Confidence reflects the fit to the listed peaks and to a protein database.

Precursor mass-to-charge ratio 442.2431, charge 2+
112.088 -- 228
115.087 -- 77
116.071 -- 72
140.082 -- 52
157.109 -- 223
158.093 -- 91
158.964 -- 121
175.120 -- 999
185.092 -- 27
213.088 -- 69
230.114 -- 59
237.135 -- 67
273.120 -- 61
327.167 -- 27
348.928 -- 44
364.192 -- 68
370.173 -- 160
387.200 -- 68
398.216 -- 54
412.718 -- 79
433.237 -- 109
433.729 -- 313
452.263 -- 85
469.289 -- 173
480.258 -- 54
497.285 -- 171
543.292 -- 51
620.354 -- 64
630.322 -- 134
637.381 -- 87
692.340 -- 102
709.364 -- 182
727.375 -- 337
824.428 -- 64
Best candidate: RPSGVPDR
Confidence: 99%
Modified residues: none; Formula: C36H62N14O12; Theoretical neutral mass: 882.4672 Da; Precursor error: +5.1 ppm; Bond coverage: 6 of 7; Order not fixed by the main ion series: P6-D7
Peak annotations:
112.088 -- 228 = Imm-R-NH3
115.087 -- 77 = ?
116.071 -- 72 = ?
140.082 -- 52 = ?
157.109 -- 223 = y1-H2O
158.093 -- 91 = y1-NH3
158.964 -- 121 = ?
175.120 -- 999 = y1
185.092 -- 27 = internal PS
213.088 -- 69 = internal PD
230.114 -- 59 = ?
237.135 -- 67 = b2-NH3
273.120 -- 61 = y2-NH3
327.167 -- 27 = ?
348.928 -- 44 = ?
364.192 -- 68 = y7^2+
370.173 -- 160 = y3-NH3
387.200 -- 68 = y3
398.216 -- 54 = b4
412.718 -- 79 = ?
433.237 -- 109 = p-H2O^2+
433.729 -- 313 = p-NH3^2+
452.263 -- 85 = ?
469.289 -- 173 = a5
480.258 -- 54 = b5-NH3
497.285 -- 171 = b5
543.292 -- 51 = y5
620.354 -- 64 = ?
630.322 -- 134 = y6
637.381 -- 87 = ?
692.340 -- 102 = b7-NH3
709.364 -- 182 = b7
727.375 -- 337 = y7
824.428 -- 64 = ?

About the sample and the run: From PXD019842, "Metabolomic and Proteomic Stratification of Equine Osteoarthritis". The sample was prepared from Equus caballus. Conditions of this sample: material: synovial fluid; extract: native (no depletion). The proteins were cleaved with trypsin. MS/MS acquired on Q Exactive.